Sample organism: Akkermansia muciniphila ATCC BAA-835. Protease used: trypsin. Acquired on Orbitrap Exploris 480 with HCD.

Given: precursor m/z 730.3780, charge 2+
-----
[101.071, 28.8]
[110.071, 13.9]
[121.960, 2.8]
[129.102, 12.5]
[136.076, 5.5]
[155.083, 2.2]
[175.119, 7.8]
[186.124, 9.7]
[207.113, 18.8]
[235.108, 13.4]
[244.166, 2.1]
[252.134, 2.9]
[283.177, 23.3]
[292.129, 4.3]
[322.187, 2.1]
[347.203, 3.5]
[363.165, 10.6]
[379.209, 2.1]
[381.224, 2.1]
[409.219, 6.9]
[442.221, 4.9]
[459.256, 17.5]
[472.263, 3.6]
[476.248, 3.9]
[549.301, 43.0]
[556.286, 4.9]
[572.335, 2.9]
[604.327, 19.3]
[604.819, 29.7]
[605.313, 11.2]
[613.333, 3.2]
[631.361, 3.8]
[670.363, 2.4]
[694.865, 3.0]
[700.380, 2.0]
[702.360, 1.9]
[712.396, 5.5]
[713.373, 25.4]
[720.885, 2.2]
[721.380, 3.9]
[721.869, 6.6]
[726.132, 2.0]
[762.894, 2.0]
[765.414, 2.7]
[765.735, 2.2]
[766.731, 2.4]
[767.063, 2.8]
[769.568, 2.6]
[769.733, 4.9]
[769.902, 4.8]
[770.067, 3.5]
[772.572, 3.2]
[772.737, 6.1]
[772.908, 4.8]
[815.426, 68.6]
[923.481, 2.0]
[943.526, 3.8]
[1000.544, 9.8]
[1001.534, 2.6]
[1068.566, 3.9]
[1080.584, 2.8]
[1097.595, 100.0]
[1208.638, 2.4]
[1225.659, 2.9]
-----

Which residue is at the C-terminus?
Arginine, symbol R.

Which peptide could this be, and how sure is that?
AYQPGKPIEETAR
Posterior probability: 99%

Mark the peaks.
101.07 immonium Q
136.08 immonium Y
155.08 internal-PG
175.12 y1
186.12 internal-GK
207.11 a2
235.11 b2
283.18 internal-PGK
292.13 internal-YQ
347.20 y3
363.17 b3
472.26 y8²⁺
476.25 y4
549.30 y10²⁺
604.33 y11-H2O²⁺
604.82 y11-NH3²⁺
613.33 y11²⁺
694.87 y12²⁺
721.38 p-H2O²⁺
721.87 p-NH3²⁺
815.43 y7
943.53 y8
1000.54 y9
1097.60 y10
1208.64 y11-NH3
1225.66 y11

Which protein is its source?
Histidinol-phosphate aminotransferase (hisC, B2UPR9), residues 16 to 28.

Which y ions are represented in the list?
y1, y3, y4, y7, y8, y9, y10, y11 and y12.